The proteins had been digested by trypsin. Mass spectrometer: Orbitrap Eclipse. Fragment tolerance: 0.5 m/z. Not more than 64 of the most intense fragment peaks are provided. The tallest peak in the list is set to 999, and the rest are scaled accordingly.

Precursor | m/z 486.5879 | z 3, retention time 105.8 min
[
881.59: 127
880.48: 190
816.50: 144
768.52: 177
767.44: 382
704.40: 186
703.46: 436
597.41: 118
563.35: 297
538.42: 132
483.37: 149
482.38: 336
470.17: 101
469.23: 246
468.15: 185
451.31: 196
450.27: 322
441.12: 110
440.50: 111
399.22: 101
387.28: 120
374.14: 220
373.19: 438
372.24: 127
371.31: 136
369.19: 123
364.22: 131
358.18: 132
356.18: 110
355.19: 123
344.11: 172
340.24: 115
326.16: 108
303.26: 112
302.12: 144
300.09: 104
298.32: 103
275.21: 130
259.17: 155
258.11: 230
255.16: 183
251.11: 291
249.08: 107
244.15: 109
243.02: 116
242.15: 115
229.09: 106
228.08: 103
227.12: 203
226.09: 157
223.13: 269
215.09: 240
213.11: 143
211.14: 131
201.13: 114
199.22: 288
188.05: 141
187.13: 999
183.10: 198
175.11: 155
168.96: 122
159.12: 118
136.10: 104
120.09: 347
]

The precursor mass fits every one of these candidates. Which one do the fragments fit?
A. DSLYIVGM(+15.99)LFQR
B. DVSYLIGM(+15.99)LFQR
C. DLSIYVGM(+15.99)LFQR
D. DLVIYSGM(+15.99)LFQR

Best fit: B
Matched ions (b and y): 7 for A, 11 for B, 8 for C and 9 for D.

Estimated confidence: confident
Fragment assignments:
120.09,immonium F
136.10,immonium Y
175.11,y1
187.13,a2
215.09,b2
302.12,b3
450.27,y3
563.35,y4
767.44,y6
768.52,y6 13C
880.48,y7
881.59,y7 13C